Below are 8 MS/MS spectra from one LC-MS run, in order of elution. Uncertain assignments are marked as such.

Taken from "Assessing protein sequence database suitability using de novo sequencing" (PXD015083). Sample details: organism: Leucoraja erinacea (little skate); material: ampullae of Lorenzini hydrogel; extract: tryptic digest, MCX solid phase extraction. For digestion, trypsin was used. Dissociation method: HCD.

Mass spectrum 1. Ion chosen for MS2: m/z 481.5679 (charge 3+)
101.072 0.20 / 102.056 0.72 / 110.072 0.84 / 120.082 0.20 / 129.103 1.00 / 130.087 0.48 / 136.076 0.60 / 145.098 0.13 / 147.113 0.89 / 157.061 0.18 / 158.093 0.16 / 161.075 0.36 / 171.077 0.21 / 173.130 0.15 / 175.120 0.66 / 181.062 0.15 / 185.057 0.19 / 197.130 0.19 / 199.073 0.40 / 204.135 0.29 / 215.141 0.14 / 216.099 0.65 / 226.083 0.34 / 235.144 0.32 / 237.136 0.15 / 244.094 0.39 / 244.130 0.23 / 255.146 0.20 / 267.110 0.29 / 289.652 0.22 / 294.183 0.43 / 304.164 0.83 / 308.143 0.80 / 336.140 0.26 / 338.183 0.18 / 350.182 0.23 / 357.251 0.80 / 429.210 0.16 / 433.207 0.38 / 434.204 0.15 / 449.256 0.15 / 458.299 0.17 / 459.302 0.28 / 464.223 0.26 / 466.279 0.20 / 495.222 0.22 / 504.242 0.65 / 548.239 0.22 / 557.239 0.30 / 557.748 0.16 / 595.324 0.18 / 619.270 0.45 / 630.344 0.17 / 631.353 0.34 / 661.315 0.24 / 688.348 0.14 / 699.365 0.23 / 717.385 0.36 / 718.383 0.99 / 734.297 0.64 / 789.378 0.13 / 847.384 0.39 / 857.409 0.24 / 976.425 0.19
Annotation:
ion	m/z
y1	175.120
y2	304.164
y3	433.207
y4	504.242
y5	619.270
y6	734.297
y7	847.384
y8	976.425
b4	466.279
b5	595.324
y1-NH3	158.093
y9-H2O++	548.239
b4-NH3	449.256
b5-NH3++	289.652
internal TVH	338.183
internal HELD	495.222
immonium E	102.056
immonium H	110.072
Suggested sequence: KTVHELDDAEER at M+1 [99%]
PTMs: none
Explained intensity: 32%
Cleavages seen: 8 of 11

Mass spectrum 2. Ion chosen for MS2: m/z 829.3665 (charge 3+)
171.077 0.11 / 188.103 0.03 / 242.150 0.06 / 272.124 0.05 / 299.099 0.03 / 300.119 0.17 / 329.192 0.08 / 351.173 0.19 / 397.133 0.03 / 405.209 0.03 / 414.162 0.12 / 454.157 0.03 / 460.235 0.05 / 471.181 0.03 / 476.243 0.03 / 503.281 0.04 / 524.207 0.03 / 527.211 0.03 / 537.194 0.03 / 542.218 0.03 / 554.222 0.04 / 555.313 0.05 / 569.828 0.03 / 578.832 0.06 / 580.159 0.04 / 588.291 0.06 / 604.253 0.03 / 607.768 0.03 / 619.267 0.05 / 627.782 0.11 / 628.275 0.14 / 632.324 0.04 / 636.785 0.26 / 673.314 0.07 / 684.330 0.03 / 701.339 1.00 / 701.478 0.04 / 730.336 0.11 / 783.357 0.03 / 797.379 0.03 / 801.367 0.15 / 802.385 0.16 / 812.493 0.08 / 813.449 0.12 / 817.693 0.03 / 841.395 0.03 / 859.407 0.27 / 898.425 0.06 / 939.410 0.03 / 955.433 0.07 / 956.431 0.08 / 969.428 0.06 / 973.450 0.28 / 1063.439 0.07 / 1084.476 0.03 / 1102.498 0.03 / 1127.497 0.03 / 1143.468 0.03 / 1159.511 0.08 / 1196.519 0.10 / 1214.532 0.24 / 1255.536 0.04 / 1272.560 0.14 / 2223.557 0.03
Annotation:
ion	m/z
y3	329.192
y4	460.235
y6	588.291
y7	701.339
y7++	351.173
y8	802.385
y9	859.407
y10	973.450
y11	1102.498
y12	1159.511
y13	1272.560
y13++	636.785
b5	414.162
b7	542.218
b9	783.357
b11	969.428
b13	1127.497
b14	1214.532
b14++	607.768
y9-H2O	841.395
y10-H2O	955.433
y10-NH3	956.431
y11-H2O	1084.476
y13-NH3	1255.536
y13-H2O++	627.782
y13-NH3++	628.275
b4-H2O	299.099
b7-H2O	524.207
b14-H2O	1196.519
internal GP(+15.99)	171.077
internal P(+15.99)K	242.150
internal GTP(+15.99)	272.124
internal P(+15.99)GE	300.119
internal P(+15.99)GENG	471.181
Suggested sequence: GDSGPAGP(+15.99)KGETGSP(+15.99)GENGTP(+15.99)GAMGPR [55%]

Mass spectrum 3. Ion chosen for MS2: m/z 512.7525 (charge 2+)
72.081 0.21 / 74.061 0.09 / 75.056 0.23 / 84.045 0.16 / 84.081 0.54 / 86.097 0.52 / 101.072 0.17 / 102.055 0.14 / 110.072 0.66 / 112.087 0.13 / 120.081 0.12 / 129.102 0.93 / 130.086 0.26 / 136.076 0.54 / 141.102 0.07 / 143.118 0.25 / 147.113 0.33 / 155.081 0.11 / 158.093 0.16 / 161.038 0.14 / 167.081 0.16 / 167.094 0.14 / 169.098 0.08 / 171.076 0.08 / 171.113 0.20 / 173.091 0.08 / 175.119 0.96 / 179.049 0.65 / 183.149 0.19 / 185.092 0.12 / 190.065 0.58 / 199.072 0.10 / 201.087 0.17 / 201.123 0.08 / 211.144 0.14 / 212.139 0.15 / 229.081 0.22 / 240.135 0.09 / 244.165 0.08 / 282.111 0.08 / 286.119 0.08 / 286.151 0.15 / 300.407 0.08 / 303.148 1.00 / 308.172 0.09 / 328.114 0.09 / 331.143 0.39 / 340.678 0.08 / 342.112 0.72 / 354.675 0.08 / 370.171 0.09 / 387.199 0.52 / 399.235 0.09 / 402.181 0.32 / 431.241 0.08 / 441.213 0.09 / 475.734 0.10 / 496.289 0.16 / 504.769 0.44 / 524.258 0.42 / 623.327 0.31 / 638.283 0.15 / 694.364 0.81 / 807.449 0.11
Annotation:
ion	m/z
y1	175.119
y3	387.199
y4	524.258
y5	623.327
y6	694.364
y7	807.449
b2	331.143
b3	402.181
y1-NH3	158.093
y3-NH3	370.171
a1	190.065
a2	303.148
internal AV-CO	143.118
internal AV	171.113
internal AVH	308.172
immonium V	72.081
immonium L/I	86.097
immonium H	110.072
immonium R-NH3	112.087
Suggested sequence: (+57.02)-C(+57.02)LAVHPDR [70%]

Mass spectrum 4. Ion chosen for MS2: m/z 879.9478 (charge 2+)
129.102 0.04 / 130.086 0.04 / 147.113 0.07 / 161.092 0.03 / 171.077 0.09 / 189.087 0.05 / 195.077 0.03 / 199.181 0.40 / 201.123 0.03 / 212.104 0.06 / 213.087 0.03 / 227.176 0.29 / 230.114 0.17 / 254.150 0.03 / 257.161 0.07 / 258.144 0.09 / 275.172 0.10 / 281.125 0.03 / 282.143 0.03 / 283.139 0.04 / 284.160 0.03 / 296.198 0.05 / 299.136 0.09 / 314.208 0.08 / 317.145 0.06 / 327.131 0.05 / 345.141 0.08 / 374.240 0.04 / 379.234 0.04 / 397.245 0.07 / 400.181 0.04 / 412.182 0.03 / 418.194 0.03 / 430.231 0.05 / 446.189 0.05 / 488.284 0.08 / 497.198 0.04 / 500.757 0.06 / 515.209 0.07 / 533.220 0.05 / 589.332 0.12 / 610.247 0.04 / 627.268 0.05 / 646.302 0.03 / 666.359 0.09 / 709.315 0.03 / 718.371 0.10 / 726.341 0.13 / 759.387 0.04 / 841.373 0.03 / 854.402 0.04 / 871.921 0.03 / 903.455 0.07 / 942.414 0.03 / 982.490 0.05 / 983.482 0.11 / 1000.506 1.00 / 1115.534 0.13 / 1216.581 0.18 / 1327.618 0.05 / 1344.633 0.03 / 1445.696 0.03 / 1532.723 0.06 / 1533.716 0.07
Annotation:
ion	m/z
y1	147.113
y2	275.172
y11	1216.581
y13	1445.696
y14	1532.723
b2	227.176
b3	314.208
b9	1000.506
y1-H2O	129.102
y1-NH3	130.086
y2-H2O	257.161
y2-NH3	258.144
y12-NH3	1327.618
b3-H2O	296.198
b4-H2O	397.245
b9-H2O	982.490
b9-NH3	983.482
a2	199.181
internal ST-CO	161.092
internal ST-H2O	171.077
internal ST	189.087
internal LS	201.123
internal NP	212.104
internal PN(+0.98)	213.087
internal TQ	230.114
internal STQ-H2O	299.136
internal STQ	317.145
internal NPN(+0.98)	327.131
internal LSTQ	430.231
y14 isotope	1533.716
Suggested sequence: LLSTQNQTNPN(+0.98)KSGQK [60%]

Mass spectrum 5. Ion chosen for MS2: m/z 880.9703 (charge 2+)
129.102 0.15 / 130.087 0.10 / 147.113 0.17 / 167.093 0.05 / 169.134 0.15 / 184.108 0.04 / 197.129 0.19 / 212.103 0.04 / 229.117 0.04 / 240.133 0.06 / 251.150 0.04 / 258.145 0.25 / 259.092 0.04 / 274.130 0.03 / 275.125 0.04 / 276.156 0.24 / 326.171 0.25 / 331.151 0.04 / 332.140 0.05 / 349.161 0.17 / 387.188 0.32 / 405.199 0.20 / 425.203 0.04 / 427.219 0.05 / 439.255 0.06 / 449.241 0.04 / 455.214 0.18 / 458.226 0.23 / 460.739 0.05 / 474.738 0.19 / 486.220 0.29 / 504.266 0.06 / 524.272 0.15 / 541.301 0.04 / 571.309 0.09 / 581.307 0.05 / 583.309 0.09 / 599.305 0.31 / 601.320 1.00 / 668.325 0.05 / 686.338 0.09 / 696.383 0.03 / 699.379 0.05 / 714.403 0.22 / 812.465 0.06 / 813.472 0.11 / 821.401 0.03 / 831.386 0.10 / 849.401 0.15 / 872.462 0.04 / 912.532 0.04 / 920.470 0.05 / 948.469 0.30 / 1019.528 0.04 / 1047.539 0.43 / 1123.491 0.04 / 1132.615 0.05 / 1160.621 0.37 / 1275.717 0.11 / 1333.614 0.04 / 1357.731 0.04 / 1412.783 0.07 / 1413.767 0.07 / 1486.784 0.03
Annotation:
ion	m/z
y1	147.113
y2	276.156
y3	405.199
y4	504.266
y5	601.320
y6	714.403
y7	813.472
y8	912.532
y11	1275.717
y12	1412.783
b2	212.103
b3	349.161
b4	486.220
b5	599.305
b6	686.338
b7	849.401
b7++	425.203
b8	948.469
b8++	474.738
b9	1047.539
b9++	524.272
b10	1160.621
y1-H2O	129.102
y1-NH3	130.087
y2-H2O	258.145
y3-H2O	387.188
y5-H2O	583.309
b3-H2O	331.151
b6-H2O	668.325
b7-H2O	831.386
a2	184.108
a4	458.226
a5	571.309
a7	821.401
a8	920.470
precursor-NH3++	872.462
internal PV-CO	169.134
internal PV	197.129
internal VE	229.117
internal HL	251.150
internal EE	259.092
internal HH	275.125
internal PVE	326.171
internal LPVE	439.255
internal SYVV	449.241
internal PVEE	455.214
Suggested sequence: (+57.02)-GPHHLSYVVLPVEEK [70%]

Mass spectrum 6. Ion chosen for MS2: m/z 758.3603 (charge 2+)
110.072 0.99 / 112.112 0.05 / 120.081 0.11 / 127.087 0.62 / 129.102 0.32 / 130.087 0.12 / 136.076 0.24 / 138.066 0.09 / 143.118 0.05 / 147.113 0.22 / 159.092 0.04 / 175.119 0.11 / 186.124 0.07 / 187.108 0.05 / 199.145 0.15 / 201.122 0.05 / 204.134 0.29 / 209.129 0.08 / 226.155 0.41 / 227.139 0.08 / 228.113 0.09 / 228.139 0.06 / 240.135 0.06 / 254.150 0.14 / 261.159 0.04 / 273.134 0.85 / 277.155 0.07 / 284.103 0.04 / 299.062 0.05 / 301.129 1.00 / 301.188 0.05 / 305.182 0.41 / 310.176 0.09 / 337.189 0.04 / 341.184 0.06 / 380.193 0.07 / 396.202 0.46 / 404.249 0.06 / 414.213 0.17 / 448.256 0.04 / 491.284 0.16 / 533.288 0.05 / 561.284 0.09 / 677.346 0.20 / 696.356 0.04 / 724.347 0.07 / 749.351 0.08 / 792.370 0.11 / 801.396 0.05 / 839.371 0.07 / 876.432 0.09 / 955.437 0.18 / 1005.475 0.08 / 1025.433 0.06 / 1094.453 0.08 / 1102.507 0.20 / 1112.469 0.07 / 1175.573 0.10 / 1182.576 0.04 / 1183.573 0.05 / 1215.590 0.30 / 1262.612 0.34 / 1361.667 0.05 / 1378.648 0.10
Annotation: no ion series assigned
Suggested sequence: none found

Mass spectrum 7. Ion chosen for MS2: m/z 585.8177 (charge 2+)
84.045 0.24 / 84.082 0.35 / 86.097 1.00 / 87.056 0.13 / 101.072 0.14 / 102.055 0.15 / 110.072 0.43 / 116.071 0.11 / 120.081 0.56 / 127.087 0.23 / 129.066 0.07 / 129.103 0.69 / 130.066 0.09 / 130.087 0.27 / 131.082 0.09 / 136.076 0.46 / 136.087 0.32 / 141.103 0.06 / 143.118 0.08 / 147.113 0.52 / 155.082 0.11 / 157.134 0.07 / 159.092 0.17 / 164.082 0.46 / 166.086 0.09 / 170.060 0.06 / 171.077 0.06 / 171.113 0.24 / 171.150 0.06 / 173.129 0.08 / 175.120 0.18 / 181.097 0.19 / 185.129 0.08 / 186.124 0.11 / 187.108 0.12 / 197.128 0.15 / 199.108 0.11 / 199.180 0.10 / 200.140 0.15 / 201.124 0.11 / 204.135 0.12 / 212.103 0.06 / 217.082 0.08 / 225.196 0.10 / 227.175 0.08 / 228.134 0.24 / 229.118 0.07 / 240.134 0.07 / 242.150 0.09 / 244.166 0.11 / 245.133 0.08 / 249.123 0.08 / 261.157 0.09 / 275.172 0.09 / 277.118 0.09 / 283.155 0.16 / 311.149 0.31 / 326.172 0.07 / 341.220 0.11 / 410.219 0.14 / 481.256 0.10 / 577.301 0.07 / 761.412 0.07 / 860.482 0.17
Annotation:
ion	m/z
y1	147.113
y2	204.135
y3	275.172
y6	577.301
y8	761.412
y9	860.482
b1	164.082
b2	311.149
b3	410.219
b4	481.256
y1-H2O	129.103
y1-NH3	130.087
y2-H2O	186.124
y2-NH3	187.108
a1	136.087
a2	283.155
internal AG-CO	101.072
internal AG	129.066
internal VA-CO	143.118
internal AL-CO	157.134
internal VA	171.113
internal LS-CO	173.129
internal AL	185.129
internal LS	201.124
immonium K-NH3	84.082
immonium L/I	86.097
immonium N	87.056
immonium H	110.072
immonium F	120.081
Suggested sequence: (+26.02)-HFVALSTNAGK [90%]
PTMs: an acetaldehyde adduct on the N-terminus
Precursor mass error: +1.3 ppm
Explained intensity: 62%
Cleavages seen: 8 of 10

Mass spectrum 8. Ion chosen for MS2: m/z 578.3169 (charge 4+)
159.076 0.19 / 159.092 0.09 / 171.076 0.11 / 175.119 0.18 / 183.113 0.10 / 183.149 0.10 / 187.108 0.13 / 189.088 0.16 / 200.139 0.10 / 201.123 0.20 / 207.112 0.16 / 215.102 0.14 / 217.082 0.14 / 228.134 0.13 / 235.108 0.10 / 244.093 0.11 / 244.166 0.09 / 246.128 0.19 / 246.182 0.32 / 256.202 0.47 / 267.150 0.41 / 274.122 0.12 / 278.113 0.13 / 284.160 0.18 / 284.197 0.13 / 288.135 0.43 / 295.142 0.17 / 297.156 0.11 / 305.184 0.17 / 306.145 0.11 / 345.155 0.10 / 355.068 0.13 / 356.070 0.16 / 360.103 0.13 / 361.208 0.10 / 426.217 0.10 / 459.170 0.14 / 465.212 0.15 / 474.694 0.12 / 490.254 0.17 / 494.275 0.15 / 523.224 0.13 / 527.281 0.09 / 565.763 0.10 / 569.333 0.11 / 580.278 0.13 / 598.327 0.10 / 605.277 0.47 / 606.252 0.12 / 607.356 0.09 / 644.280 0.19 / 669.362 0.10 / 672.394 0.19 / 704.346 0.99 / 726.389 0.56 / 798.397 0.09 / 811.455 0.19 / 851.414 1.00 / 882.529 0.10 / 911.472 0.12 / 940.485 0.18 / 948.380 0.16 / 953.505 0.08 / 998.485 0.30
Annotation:
ion	m/z
y2	246.182
y5	598.327
y6	669.362
y7	726.389
y9	953.505
b2	284.197
b4	527.281
a2	256.202
Suggested sequence: (+57.02)-IINEVKPTEIYNLGAQSHVK [35%]